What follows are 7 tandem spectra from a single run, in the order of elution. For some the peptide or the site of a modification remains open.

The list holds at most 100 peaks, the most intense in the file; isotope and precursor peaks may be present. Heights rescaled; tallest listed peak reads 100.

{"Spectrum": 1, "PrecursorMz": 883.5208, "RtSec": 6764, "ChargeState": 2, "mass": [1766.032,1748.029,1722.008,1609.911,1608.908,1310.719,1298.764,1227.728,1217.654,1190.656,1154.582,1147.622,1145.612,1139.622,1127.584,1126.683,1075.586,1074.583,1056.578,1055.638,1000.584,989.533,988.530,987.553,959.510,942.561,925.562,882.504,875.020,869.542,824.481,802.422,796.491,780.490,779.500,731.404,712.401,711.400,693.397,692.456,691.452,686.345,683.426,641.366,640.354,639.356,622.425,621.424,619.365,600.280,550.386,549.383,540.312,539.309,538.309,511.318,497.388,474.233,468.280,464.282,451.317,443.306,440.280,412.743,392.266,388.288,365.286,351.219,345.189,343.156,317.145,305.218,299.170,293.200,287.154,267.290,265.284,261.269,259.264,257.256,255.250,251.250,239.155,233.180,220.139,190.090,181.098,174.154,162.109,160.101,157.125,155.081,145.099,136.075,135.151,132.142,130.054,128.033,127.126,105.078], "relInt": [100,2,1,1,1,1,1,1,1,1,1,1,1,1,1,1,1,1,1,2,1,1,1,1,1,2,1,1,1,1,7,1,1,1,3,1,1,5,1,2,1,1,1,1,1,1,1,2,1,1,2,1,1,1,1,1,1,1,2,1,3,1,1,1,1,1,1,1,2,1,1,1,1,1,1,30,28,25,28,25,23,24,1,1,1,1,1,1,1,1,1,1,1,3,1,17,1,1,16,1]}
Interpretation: [+304.2071]-YATALYSAAVK[+304.2071]
Probability: 0.90
Mods: a TMTpro tag on the N-terminus and a TMTpro tag on K11 | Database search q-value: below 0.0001
Peak labels:
451.32	y1
550.39	y2
621.42	y3
692.46	y4
779.50	y5
942.56	y6
1055.64	y7
1126.68	y8
1227.73	y9
1298.76	y10
468.28	b1
539.31	b2
640.35	b3
711.40	b4
824.48	b5
987.55	b6
1074.58	b7
1145.61	b8
641.37	y10-NH3^2
693.40	b4-H2O
1056.58	b7-H2O
1127.58	b8-H2O
440.28	a1
511.32	a2
796.49	a5
875.02	p-NH3^2
1766.03	p
136.08	immonium Y
127.13	tag reporter
132.14	tag reporter
135.15	tag reporter
540.31	b2 M+1
622.43	y3 M+1
712.40	b4 M+1
1075.59	b7 M+1

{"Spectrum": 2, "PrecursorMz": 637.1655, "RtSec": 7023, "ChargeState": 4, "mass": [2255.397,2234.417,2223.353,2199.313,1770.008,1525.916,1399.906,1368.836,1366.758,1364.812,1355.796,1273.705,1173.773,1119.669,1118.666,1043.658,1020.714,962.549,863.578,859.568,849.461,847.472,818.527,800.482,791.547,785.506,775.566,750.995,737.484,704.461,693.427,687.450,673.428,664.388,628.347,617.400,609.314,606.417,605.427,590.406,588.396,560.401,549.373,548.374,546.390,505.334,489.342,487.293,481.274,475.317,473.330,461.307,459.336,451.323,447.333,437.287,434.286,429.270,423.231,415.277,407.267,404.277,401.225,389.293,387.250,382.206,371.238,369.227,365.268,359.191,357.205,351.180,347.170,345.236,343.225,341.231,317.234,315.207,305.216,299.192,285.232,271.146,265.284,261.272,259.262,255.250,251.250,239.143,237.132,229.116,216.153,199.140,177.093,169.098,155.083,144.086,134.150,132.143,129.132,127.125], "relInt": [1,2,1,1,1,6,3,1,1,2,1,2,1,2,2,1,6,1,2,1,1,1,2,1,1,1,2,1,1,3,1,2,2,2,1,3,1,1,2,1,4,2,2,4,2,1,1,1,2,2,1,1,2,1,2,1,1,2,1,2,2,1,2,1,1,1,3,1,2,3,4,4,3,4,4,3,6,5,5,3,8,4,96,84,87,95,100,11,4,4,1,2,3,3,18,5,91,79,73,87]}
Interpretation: [+304.2071]-GLLK[+304.2071]PGLNVVLERPK[+304.2071]
Probability: 0.90
Mods: a TMTpro tag on the N-terminus, a TMTpro tag on K4 and a TMTpro tag on K15 | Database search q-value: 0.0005 | Species: Cricetulus griseus
Peak labels:
451.32	y1
548.37	y2
704.46	y3
1525.92	y11
475.32	b2
588.40	b3
1020.71	b4
751.00	b9^2
434.29	y1-NH3
687.45	y3-NH3
447.33	a2
560.40	a3
305.22	whole tag
127.13	tag reporter
129.13	tag reporter
132.14	tag reporter
134.15	tag reporter
549.37	y2 M+1

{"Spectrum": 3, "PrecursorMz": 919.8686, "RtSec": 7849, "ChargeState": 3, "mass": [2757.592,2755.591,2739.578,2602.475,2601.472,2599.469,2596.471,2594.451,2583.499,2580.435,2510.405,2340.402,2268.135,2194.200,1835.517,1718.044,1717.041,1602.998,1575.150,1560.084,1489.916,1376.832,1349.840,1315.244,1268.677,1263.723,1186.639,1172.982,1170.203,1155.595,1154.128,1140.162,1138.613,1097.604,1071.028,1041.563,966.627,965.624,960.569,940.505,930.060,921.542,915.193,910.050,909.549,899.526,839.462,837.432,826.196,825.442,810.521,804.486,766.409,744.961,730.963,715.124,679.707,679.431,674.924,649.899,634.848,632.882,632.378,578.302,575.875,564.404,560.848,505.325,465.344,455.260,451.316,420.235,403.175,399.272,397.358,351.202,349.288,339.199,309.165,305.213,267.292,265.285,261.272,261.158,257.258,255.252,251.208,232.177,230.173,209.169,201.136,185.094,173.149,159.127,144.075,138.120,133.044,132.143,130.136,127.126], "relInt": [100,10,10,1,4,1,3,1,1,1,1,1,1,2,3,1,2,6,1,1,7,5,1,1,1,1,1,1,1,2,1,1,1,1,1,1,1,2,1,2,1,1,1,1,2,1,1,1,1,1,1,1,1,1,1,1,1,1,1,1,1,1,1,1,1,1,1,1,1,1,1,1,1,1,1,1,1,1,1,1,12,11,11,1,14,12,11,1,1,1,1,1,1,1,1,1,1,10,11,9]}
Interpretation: [+304.2071]-DLK[+304.2071]PSNLLLNTTC[+57.0215]DLK[+304.2071]
Probability: 0.75
Also possible: [+304.2071]-DLK[+304.2071]PSNLLINTTC[+57.0215]DLK[+304.2071] (0.15)
Mass alone cannot separate the I and L versions.
Peak labels for the first candidate:
451.32	y1
564.40	y2
679.43	y3
839.46	y4
940.51	y5
1155.60	y7
578.30	y7^2
1268.68	y8
634.85	y8^2
420.24	b1
965.62	b3
632.38	b6^2
1376.83	b7
1489.92	b8
1603.00	b9
1717.04	b10
909.55	b11^2
2194.20	b14
1097.60	b14^2
505.33	a2
2757.59	p
133.04	immonium C(cam)
305.21	whole tag
127.13	tag reporter
130.14	tag reporter
132.14	tag reporter
632.88	b6^2 M+1
910.05	b11^2 M+1
966.63	b3 M+1
1718.04	b10 M+1

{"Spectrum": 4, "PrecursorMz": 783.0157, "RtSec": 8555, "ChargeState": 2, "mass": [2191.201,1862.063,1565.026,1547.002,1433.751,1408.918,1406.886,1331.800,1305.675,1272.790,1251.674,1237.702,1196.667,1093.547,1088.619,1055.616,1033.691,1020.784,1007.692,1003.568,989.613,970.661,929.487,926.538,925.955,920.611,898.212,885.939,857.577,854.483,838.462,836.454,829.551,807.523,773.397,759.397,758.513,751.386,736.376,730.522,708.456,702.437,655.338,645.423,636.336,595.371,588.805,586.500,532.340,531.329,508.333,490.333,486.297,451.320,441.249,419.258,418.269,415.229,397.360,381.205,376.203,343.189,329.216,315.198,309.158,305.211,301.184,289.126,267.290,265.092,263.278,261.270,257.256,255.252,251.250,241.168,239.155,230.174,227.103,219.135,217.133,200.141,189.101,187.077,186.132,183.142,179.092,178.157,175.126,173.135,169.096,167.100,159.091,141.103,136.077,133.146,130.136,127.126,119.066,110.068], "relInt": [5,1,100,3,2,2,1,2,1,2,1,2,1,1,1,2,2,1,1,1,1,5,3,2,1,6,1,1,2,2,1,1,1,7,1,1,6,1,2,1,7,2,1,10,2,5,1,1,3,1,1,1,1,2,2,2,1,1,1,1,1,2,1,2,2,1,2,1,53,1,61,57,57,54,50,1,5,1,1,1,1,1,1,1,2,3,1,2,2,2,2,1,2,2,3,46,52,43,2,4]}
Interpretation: [+304.2071]-NIILVLSGK[+304.2071]
Probability: 0.90
Mods: a TMTpro tag on the N-terminus and a TMTpro tag on K9 | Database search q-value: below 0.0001 | Species: Cricetulus griseus
Peak labels:
451.32	y1
595.37	y3
708.46	y4
807.52	y5
920.61	y6
1033.69	y7
419.26	b1
532.34	b2
645.42	b3
758.51	b4
857.58	b5
970.66	b6
490.33	y2-H2O
1565.03	p
305.21	whole tag
127.13	tag reporter
130.14	tag reporter
133.15	tag reporter

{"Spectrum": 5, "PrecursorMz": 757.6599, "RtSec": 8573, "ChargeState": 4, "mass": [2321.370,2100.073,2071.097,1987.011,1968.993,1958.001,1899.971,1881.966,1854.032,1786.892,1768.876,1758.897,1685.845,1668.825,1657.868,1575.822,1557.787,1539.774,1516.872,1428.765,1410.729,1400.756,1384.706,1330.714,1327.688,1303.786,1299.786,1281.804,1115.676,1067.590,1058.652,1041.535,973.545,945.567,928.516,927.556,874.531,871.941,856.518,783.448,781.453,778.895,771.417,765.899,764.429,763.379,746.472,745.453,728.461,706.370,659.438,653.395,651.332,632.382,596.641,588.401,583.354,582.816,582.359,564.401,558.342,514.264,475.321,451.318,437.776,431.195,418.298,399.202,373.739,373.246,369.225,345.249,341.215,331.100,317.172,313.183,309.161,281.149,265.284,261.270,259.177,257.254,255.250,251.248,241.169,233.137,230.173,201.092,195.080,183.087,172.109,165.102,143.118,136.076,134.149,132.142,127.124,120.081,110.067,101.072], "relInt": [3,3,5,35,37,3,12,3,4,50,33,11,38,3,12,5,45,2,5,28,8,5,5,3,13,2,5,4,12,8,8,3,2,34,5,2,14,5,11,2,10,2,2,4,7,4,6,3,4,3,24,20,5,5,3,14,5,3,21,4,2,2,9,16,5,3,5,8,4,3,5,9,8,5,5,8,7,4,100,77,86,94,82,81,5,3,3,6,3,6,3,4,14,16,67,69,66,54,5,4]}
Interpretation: [+304.2071]-AVTGYRDPYTEQTISLFQAMK[+304.2071]
Probability: 0.99
Mods: a TMTpro tag on the N-terminus and a TMTpro tag on K21 | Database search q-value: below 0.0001
Peak labels:
451.32	y1
582.36	y2
653.40	y3
781.45	y4
928.52	y5
475.32	b2
1067.59	b7
582.82	b8^2
1327.69	b9
1428.77	b10
1557.79	b11
1685.85	b12
1786.89	b13
1899.97	b14
1987.01	b15
2100.07	b16
764.43	y4-NH3
1410.73	b10-H2O
706.37	b10-NH3^2
1539.77	b11-H2O
1668.83	b12-NH3
1768.88	b13-H2O
1881.97	b14-H2O
1968.99	b15-H2O
1041.54	b16-H2O^2
1758.90	a13
101.07	immonium Q
120.08	immonium F
136.08	immonium Y
127.12	tag reporter
132.14	tag reporter
134.15	tag reporter

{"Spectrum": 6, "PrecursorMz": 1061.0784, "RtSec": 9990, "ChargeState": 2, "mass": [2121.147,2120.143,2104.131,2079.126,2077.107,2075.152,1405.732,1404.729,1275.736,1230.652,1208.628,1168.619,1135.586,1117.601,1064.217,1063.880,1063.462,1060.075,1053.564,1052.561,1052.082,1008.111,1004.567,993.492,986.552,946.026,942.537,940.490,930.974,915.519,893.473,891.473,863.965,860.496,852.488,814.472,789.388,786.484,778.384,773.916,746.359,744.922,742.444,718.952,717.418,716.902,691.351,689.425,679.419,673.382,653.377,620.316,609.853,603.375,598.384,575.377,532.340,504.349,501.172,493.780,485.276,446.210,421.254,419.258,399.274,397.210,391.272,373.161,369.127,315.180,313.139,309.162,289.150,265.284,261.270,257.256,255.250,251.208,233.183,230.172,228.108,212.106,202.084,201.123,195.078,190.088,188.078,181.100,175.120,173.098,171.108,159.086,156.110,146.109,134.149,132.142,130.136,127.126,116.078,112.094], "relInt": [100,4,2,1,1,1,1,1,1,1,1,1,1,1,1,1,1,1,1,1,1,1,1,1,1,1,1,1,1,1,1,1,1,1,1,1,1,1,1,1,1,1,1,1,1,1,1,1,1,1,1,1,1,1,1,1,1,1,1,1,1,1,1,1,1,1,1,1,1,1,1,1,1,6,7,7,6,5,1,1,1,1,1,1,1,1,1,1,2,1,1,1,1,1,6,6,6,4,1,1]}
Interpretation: [+304.2071]-NIANPTAMLLSASNMLR
Probability: 0.60
Peak labels:
175.12	y1
620.32	y5
691.35	y6
778.38	y7
891.47	y8
1004.57	y9
1135.59	y10
1404.73	y13
419.26	b1
532.34	b2
603.38	b3
717.42	b4
814.47	b5
915.52	b6
986.55	b7
1117.60	b8
493.78	y9-H2O^2
504.35	a2
575.38	a3
689.43	a4
786.48	a5
1052.08	p-H2O^2
1052.56	p-NH3^2
2121.15	p
127.13	tag reporter
130.14	tag reporter
132.14	tag reporter
134.15	tag reporter
1405.73	y13 M+1

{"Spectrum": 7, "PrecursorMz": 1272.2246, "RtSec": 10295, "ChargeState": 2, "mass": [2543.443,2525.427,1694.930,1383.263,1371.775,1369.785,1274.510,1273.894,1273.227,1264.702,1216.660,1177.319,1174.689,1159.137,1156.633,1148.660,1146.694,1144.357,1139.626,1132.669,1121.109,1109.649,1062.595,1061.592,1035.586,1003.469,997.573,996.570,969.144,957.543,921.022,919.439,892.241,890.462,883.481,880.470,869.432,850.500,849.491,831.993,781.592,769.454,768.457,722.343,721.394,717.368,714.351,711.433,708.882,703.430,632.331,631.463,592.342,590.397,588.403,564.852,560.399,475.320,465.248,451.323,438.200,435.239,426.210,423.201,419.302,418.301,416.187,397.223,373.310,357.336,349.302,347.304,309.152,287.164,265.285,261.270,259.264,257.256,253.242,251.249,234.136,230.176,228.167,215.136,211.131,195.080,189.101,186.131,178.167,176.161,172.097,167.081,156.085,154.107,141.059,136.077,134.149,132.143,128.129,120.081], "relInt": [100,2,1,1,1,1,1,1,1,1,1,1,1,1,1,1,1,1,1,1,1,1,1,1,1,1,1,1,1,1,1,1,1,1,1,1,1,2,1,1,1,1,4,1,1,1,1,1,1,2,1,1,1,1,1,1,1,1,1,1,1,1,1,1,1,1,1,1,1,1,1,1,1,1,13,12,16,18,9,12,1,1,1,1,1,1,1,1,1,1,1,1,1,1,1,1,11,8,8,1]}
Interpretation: [+304.2071]-LGLDFPNLPYLIDGPYK[+304.2071]
Probability: 0.90
Mods: a TMTpro tag on the N-terminus and a TMTpro tag on K17 | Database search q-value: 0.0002
Peak labels:
451.32	y1
711.43	y3
768.46	y4
883.48	y5
996.57	y6
1109.65	y7
1369.79	y9
921.02	y13^2
418.30	b1
475.32	b2
588.40	b3
703.43	b4
850.50	b5
1061.59	b7
1174.69	b8
560.40	a3
2543.44	p
120.08	immonium F
136.08	immonium Y
128.13	tag reporter
132.14	tag reporter
134.15	tag reporter
419.30	b1 M+1
769.45	y4 M+1
997.57	y6 M+1
1062.60	b7 M+1

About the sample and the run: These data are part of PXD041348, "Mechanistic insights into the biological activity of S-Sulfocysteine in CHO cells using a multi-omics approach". Sample species: Cricetulus griseus. Sample conditions: run type: fraction series; strain: CHO-K1 GS; material: cells; extract: tryptic peptides, high pH reversed-phase fraction; fraction: fraction 4. The proteins underwent trypsin digestion. Mass spectrometer: timsTOF Pro.